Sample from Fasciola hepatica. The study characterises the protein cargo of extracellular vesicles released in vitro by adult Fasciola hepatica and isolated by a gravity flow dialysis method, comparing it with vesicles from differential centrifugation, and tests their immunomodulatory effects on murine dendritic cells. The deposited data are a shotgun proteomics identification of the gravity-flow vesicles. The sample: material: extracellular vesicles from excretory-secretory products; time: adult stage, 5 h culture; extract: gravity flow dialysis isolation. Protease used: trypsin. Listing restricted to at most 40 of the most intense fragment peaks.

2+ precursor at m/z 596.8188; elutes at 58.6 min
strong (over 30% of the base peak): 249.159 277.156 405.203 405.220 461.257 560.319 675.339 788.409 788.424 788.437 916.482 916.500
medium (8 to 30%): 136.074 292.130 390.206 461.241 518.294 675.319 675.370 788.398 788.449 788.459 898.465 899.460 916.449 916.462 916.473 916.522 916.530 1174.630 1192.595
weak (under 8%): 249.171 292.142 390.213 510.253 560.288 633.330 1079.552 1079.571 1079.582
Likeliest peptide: LYQIDVANTR - 98%
Formula: C52H85N15O17 | Monoisotopic mass: 1191.6248 Da | Intensity explained: 56% | Cleavages seen: 7 of 9 | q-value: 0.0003 | Source protein: Uncharacterized protein (D915_000174, A0A4E0RKP4) | Position in protein: 165-174 | Order not shown by the fragments: N8-R10
Ion assignments:
| m/z | ion |
|---|---|
| 136.074 | imm Y |
| 249.159 | a2 |
| 277.156 | b2 |
| 292.130 | YQ internal |
| 390.213 | y3 |
| 405.220 | b3 |
| 461.241 | y4 |
| 518.294 | b4 |
| 560.319 | y5 |
| 633.330 | b5 |
| 675.339 | y6 |
| 788.424 | y7 |
| 898.465 | y8-H2O |
| 899.460 | b8-H2O |
| 916.482 | y8 |
| 1079.552 | y9 |